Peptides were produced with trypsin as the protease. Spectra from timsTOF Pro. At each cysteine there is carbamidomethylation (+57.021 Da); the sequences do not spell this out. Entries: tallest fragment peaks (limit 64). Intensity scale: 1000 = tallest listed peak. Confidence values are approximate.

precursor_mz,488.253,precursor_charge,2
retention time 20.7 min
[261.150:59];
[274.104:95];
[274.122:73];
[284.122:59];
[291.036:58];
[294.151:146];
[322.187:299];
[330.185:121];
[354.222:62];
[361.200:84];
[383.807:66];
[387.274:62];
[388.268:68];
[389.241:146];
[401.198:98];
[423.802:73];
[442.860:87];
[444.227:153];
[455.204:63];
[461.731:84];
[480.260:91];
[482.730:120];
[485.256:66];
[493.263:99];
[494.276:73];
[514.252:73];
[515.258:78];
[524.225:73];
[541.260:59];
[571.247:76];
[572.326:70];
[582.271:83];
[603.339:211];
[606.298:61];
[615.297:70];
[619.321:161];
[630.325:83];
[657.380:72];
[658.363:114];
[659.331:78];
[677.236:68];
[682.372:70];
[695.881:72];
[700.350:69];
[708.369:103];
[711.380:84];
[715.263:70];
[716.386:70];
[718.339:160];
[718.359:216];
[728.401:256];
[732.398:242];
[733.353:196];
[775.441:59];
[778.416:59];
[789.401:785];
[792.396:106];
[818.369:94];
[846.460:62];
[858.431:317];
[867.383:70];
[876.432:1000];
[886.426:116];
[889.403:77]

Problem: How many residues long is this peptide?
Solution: The peptide is 9 residues long.

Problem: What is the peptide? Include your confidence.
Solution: VSADVDLEK
Posterior probability: 99%
Alternative assignments: nothing close

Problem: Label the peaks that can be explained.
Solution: [(389.24, "y3"), (603.34, "y5"), (718.36, "y6"), (789.40, "y7"), (876.43, "y8"), (700.35, "b7"), (858.43, "y8-H2O"), (274.10, "SAD internal")]

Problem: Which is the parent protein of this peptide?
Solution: Porin (CCNA_02982, A0A0H3CBY4), residues 61 to 69.